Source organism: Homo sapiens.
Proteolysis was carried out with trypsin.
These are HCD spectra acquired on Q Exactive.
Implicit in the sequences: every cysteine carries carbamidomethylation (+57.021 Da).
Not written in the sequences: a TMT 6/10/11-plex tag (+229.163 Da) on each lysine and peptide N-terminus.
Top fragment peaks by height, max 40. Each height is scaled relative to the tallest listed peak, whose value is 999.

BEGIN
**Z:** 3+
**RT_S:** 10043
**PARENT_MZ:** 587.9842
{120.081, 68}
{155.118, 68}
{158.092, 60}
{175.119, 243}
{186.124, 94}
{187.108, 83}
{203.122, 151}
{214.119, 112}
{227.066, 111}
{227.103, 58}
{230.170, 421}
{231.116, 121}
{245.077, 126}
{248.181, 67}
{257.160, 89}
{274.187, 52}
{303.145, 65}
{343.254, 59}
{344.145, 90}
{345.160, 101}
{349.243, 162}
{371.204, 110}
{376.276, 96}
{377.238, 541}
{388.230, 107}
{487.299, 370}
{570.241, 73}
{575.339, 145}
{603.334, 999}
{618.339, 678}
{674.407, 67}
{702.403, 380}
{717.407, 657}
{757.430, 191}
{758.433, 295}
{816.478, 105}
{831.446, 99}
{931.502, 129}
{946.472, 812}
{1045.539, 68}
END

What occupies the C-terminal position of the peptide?
Residue: arginine (R).

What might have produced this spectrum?
FPEVEDVVMVNVR
Assignment confidence: near certain, 99%
Alternative assignments: none found

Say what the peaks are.
603.33 -> b3, 946.47 -> b6, 618.34 -> y5, 717.41 -> y6, 377.24 -> b1, 230.17 -> cleaved tag, 702.40 -> b4, 487.30 -> y4, 175.12 -> y1, 349.24 -> a1, 203.12 -> internal VM-CO, 575.34 -> a3, 931.50 -> y8, 245.08 -> internal ED, 231.12 -> internal VM, 214.12 -> internal VN, 227.07 -> internal ED-H2O, 371.20 -> y3-NH3, 388.23 -> y3, 816.48 -> y7, 345.16 -> internal MVN, 831.45 -> b5, 186.12 -> internal VN-CO, 344.15 -> internal VED, 257.16 -> y2-NH3, 570.24 -> internal PEVED, 120.08 -> immonium F, 1045.54 -> b7, 674.41 -> a4, 158.09 -> y1-NH3, 227.10 -> internal PE, 274.19 -> y2

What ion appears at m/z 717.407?
Ion y6 is the peak at m/z 717.407: the last 6 residues (VMVNVR), charge 1+.

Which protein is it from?
Eukaryotic translation initiation factor 2 subunit 1 (EIF2S1, P05198), residues 13 to 25.

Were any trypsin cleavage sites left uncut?
The peptide contains none.

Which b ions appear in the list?
b1, b3, b4, b5, b6 and b7.